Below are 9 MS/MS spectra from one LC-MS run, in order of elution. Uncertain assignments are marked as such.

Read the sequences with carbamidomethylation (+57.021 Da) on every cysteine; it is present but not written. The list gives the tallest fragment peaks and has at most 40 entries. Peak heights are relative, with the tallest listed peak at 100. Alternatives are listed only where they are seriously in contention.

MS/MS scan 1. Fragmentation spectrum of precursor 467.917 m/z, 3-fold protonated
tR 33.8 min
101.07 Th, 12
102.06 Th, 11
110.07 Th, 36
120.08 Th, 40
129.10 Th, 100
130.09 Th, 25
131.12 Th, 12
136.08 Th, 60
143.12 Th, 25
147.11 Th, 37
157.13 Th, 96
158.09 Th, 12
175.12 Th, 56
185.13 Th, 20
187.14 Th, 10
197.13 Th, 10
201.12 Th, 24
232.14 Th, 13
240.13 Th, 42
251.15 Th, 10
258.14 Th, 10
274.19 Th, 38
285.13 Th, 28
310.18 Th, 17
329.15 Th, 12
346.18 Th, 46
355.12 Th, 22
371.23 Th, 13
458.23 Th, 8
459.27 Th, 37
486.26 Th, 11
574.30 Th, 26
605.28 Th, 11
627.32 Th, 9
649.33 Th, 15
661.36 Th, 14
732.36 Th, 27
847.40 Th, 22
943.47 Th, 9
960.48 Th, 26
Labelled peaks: y1 at 175.12, y2 at 232.14, y3 at 346.18, y4 at 459.27, y5 at 574.30, y7 at 732.36, y8 at 847.40, y9 at 960.48, b2 at 185.13, b9 at 943.47, y1-NH3 at 158.09, y3-NH3 at 329.15, a2 at 157.13, int. IEK at 371.23, E immonium at 102.06
ID: AIEKLDGTDINGR, 0.99
Modifications: none
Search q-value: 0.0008

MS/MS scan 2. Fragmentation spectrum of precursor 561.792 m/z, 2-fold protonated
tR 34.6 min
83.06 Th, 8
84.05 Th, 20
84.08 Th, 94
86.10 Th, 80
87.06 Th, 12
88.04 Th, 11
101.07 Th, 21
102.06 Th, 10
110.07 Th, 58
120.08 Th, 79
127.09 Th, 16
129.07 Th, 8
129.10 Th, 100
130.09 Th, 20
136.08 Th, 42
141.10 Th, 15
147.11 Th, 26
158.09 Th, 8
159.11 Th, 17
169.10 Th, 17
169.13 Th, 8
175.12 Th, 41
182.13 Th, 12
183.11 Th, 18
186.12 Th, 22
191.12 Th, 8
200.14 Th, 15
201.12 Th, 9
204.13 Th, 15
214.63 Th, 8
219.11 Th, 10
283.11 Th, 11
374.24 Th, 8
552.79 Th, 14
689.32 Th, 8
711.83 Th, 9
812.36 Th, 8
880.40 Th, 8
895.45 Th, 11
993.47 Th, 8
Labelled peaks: y1 at 147.11, y8 at 895.45, y1-H2O at 129.10, y1-NH3 at 130.09, a1 at 101.07, a2 at 200.14, precursor-H2O++ at 552.79, E-H2O immonium at 84.05, K-NH3 immonium at 84.08, L/I immonium at 86.10, N immonium at 87.06, E immonium at 102.06, Y immonium at 136.08
ID: QVGANIETYK, 0.55

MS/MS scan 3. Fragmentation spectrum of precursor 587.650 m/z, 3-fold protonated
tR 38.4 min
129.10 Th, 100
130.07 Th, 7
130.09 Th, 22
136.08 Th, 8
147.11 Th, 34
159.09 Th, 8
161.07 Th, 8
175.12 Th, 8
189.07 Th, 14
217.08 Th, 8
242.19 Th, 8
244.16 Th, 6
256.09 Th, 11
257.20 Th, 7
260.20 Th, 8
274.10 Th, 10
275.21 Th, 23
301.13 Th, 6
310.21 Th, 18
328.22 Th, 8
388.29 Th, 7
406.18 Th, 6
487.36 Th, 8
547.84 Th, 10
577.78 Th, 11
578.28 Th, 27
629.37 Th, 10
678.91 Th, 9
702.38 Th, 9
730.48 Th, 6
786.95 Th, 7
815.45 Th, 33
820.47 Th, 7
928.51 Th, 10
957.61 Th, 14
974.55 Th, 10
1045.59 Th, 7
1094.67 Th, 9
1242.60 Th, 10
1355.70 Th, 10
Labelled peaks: y1 at 147.11, y2 at 275.21, y3 at 388.29, y4 at 487.36, y6 at 730.48, y8 at 957.61, y9 at 1094.67, y9++ at 547.84, y10++ at 629.37, y11++ at 678.91, y13++ at 786.95, y14++ at 815.45, b2 at 189.07, y1-H2O at 129.10, y1-NH3 at 130.09, y2-H2O at 257.20, a2 at 161.07, int. LK at 242.19, int. GSE-H2O at 256.09, int. GSE at 274.10, Y immonium at 136.08
ID: MGSEVYHNLKDVIKK, 0.99
Modifications: none
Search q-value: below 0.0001

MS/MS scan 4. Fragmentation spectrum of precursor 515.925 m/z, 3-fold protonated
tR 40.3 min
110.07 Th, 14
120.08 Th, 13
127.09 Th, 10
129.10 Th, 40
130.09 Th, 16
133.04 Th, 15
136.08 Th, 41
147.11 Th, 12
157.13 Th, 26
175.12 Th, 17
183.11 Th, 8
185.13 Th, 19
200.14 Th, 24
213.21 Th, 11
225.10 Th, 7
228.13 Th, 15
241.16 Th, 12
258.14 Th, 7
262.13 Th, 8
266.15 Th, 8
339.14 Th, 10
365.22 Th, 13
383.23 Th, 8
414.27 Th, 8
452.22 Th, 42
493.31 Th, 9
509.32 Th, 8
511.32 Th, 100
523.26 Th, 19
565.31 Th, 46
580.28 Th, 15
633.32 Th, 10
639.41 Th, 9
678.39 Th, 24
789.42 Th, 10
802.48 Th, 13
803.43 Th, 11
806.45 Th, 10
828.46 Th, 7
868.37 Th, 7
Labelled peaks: y1 at 175.12, y4 at 565.31, y5 at 678.39, y6 at 806.45, b2 at 225.10, b3 at 339.14, b4 at 452.22, b5 at 523.26, b5++ at 262.13, b6 at 580.28, b8 at 868.37, y6-NH3 at 789.42, H immonium at 110.07, C(cam) immonium at 133.04, Y immonium at 136.08
ID: HSNLAGCQIINYR, 0.99
Modifications: only the fixed ones
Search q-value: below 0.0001

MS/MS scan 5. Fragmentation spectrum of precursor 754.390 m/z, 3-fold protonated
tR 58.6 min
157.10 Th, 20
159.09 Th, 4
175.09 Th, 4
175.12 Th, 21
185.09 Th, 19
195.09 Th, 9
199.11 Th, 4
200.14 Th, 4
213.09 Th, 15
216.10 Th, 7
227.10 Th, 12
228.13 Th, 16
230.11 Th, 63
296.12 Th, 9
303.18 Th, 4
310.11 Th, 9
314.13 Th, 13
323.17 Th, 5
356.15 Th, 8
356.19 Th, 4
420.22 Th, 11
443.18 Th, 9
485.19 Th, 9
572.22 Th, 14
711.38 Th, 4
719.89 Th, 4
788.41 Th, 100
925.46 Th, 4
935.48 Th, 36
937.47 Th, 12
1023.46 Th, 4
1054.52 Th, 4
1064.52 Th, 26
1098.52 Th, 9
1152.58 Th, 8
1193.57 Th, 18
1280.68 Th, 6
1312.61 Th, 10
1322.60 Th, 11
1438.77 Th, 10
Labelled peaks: y2 at 230.11, b2 at 200.14, b14 at 1438.77, b14++ at 719.89, y2-NH3 at 213.09, b14-NH3++ at 711.38
ID: AKEFGLIDHVVGTAPPPQSSPN, 0.55
Further peaks fit a co-eluting peptide: SPEEEFPSGMLQR (2+), giving y1 at 175.12, b2 at 185.09, y2 at 303.18, b3 at 314.13, b4 at 443.18, b5 at 572.22, y7 at 788.41, y8 at 935.48, y9 at 1064.52, y11 at 1322.60

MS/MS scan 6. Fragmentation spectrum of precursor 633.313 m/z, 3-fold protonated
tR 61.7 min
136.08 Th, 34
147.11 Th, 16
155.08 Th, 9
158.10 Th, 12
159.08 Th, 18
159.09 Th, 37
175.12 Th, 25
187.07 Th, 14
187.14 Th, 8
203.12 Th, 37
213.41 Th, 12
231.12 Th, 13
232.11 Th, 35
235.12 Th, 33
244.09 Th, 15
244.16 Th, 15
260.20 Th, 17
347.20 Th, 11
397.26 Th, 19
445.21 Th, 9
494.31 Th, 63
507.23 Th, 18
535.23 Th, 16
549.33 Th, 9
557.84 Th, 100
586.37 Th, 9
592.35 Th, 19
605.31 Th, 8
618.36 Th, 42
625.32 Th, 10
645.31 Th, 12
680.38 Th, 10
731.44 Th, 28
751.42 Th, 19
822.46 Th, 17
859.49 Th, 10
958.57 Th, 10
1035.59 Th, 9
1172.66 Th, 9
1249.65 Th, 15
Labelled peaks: y1 at 147.11, y2 at 260.20, y3 at 397.26, y4 at 494.31, y5 at 680.38, y6 at 751.42, y7 at 822.46, y12++ at 625.32, Y immonium at 136.08, W immonium at 159.09
ID: YGPSLMPGGSEAAWPHIK, 0.90
Modifications: none
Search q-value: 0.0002

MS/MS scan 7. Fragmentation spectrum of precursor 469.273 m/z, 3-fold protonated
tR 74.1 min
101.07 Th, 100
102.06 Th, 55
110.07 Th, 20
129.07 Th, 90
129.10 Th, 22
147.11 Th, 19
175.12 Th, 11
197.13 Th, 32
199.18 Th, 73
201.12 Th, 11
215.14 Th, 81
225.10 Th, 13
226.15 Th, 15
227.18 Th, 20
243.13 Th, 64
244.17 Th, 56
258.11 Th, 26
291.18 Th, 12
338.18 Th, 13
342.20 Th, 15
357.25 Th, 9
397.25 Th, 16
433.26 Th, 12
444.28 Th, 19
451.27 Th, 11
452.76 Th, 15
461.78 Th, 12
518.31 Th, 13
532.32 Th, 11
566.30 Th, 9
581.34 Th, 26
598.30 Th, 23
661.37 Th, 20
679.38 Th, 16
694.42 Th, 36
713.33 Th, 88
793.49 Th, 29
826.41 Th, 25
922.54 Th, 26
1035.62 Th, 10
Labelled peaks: y1 at 147.11, y2 at 244.17, y3 at 357.25, y4 at 444.28, y5 at 581.34, y5++ at 291.18, y6 at 694.42, y7 at 793.49, y7++ at 397.25, y8 at 922.54, y8++ at 461.78, y9 at 1035.62, y9++ at 518.31, b2 at 129.07, b3 at 258.11, y1-H2O at 129.10, y2-H2O at 226.15, y8-H2O++ at 452.76, a2 at 101.07, int. SL at 201.12, int. EI-CO at 215.14, int. HS at 225.10, int. EI at 243.13, int. LHS at 338.18, int. LHSL at 451.27, E immonium at 102.06, H immonium at 110.07
ID: GAEILEVLHSLPK, 0.99
Modifications: none
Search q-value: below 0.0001
Further peaks fit a co-eluting peptide: LLDEFFR (2+), giving y1 at 175.12, b2 at 227.18, b3 at 342.20, y4 at 598.30, y5 at 713.33, y6 at 826.41

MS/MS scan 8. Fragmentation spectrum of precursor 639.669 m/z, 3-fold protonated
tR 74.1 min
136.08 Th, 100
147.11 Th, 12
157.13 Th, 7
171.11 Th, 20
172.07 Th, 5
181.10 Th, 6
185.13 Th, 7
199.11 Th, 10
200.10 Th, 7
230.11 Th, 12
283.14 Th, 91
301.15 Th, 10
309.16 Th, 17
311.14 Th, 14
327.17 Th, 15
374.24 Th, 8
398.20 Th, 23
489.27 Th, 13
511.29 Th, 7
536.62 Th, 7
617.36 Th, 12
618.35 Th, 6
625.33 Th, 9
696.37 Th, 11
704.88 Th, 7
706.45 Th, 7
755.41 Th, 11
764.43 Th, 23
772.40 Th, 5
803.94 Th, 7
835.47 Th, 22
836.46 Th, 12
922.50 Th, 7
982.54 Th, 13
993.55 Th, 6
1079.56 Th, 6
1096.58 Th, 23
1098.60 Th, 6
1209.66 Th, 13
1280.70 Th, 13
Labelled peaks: y1 at 147.11, y3 at 374.24, y4 at 489.27, y5 at 617.36, y6 at 764.43, y7 at 835.47, y8 at 982.54, y9 at 1096.58, y10 at 1209.66, y11 at 1280.70, y12++ at 704.88, y13++ at 755.41, y14++ at 803.94, b2 at 311.14, y9-NH3 at 1079.56, y12-NH3++ at 696.37, a2 at 283.14, int. AL-CO at 157.13, int. PT-CO at 171.11, int. PT-H2O at 181.10, int. AL at 185.13, int. PT at 199.11, int. QA at 200.10, int. TQ at 230.11, int. TQA at 301.15, int. PTQ-H2O at 309.16, int. PTQ at 327.17, int. PTQA at 398.20, int. PTQAL at 511.29, int. PTQALN at 625.33, Y immonium at 136.08
ID: YFPTQALNFAFKDNIK, 0.85 or YFPTQALNFAFKDQVK, 0.15
More than one sequence is compatible with the scan.
Modifications: none
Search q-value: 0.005

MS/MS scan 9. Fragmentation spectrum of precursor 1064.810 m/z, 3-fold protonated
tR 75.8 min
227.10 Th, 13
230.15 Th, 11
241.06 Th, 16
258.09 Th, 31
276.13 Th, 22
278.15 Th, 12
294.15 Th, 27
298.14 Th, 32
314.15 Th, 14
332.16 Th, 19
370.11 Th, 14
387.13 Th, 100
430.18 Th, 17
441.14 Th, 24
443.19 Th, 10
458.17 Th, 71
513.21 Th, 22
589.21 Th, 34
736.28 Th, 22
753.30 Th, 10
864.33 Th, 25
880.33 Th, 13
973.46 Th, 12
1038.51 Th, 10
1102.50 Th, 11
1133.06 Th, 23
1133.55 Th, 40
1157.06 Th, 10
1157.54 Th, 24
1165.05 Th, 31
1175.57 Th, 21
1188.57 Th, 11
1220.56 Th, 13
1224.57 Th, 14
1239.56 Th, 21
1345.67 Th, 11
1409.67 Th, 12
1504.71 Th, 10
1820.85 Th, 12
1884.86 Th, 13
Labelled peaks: y2 at 294.15, y8 at 973.46, y9 at 1102.50, y10 at 1239.56, y12 at 1409.67, y17 at 1884.86, y21++ at 1165.05, b2 at 258.09, b3 at 387.13, b4 at 458.17, b5 at 589.21, b6 at 736.28, b7 at 864.33, y2-CH4SO at 230.15, y9-CH4SO at 1038.51, y10-CH4SO at 1175.57, y12-CH4SO at 1345.67, y17-CH4SO at 1820.85, y22-NH3++ at 1220.56, a4 at 430.18, int. PE at 227.10, int. FQ at 276.13, int. PEA at 298.14, int. PSF-H2O at 314.15, int. PSF at 332.16
ID: CPEAMFQPSFLGMESAGIHETTYNSIM(+15.99)K, 0.90
Modifications: oxidation on M27
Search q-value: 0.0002

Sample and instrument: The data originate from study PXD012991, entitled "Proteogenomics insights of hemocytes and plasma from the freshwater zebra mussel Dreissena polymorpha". Taxon: Dreissena polymorpha. The peptides come from proteins digested with trypsin. Spectra were acquired on Q Exactive.